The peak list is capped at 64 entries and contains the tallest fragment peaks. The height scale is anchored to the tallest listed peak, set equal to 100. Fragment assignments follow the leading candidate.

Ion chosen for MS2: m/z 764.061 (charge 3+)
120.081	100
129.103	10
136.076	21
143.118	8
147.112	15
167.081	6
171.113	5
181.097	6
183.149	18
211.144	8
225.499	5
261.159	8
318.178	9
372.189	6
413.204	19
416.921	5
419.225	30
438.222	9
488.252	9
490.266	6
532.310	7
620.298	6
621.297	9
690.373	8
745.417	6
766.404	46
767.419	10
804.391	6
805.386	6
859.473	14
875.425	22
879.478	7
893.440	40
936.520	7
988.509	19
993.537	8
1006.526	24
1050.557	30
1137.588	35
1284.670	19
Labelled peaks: 120.08 is imm(F), 766.40 is y7, 893.44 is b9, 1137.59 is y12, 419.23 is y4, 1050.56 is y11, 1006.53 is b10, 875.43 is b9-H2O, 988.51 is b10-H2O, 1284.67 is y13, 413.20 is int(PSID), 147.11 is y1, 129.10 is y1-H2O, 318.18 is y3, 621.30 is b6-NH3, 993.54 is y10, 690.37 is y14-H2O^2, 143.12 is int(GI-CO), 261.16 is y2, 532.31 is y5, 936.52 is y9, 879.48 is y8, 805.39 is b8-NH3, 620.30 is b6-H2O, 804.39 is b8-H2O, 171.11 is int(GI)
Top candidate: QPPSIDPSALFSGGGISFLTGNK
Confidence: 0.99
Modifications: none | Elemental formula: C103H160N26O33 | Theoretical neutral mass: 2289.1641 Da | Matched intensity: 80% | Bonds covered: 13 of 22 | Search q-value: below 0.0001

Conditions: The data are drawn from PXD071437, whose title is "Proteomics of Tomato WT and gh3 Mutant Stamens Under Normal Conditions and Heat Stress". Species sampled: Solanum lycopersicum. Conditions of this sample: strain: Micro-Tom; material: stamens from 10 mm floral buds. The digesting enzyme was trypsin. Data were collected on Q Exactive.